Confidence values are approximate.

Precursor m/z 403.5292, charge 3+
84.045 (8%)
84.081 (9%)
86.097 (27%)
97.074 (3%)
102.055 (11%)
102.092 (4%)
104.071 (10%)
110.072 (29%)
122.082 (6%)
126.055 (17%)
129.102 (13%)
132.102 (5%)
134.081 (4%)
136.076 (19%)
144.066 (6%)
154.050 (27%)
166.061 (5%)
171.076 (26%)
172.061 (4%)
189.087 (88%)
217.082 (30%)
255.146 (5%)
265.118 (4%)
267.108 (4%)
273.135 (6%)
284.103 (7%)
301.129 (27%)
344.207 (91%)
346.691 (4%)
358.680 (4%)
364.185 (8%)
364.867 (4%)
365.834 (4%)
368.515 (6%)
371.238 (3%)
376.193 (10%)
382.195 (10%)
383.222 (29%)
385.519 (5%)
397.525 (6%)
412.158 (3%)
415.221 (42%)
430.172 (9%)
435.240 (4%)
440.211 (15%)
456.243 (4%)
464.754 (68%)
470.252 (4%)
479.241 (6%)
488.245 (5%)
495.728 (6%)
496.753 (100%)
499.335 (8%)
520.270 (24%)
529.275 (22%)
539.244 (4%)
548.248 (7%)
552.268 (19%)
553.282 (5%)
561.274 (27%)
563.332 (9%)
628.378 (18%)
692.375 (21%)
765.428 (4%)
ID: SEYHEKRM[Oxidation]L - confident, 99%
Mods: oxidation on M8
Formula: C51H81N15O17S
Calculated mass: 1207.5656 Da
Error: +0.2 ppm
Bond coverage: 7 of 8
Protein match: Haloacid dehalogenase-like hydrolase domain-containing 5 (HDHD5, Q9BXW7)
Protein's organism: Homo sapiens
Stretches of unproven order: R7-M8
Identified fragments: 132.102 y1, 435.240 y3, 563.332 y4, 692.375 y5, 346.691 y5(2+), 415.221 y6(2+), 496.753 y7(2+), 561.274 y8(2+), 217.082 b2, 539.244 b8(2+), 371.238 y3-CH4SO, 499.335 y4-CH4SO, 628.378 y5-CH4SO, 383.222 y6-CH4SO(2+), 464.754 y7-CH4SO(2+), 488.245 y7-NH3(2+), 529.275 y8-CH4SO(2+), 552.268 y8-H2O(2+), 189.087 a2, 382.195 parent-CH4SO(3+), 397.525 parent-H2O(3+), 267.108 HE internal, 273.135 YH-CO internal, 301.129 YH internal, 412.158 EYH-H2O internal, 430.172 EYH internal, 84.045 immonium E-H2O, 84.081 immonium K-NH3, 86.097 immonium L/I, 102.055 immonium E, 110.072 immonium H, 136.076 immonium Y

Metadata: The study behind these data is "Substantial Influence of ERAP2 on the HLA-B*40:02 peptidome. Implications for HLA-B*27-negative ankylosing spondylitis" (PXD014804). Origin (species): Homo sapiens. The study asks how the aminopeptidase ERAP2 shapes the peptide repertoire presented by HLA-B*40:02, an MHC class I allele linked to ankylosing spondylitis. HLA-B*40:02-bound peptides from wild-type and CRISPR ERAP2-knockout C1R-B*40:02 transfectant cells were compared by label-free quantitative LC-MS/MS, with three independent preparations per cell line. These peptides were analyzed without prior protease digestion. Which instrument and fragmentation? Q Exactive and HCD.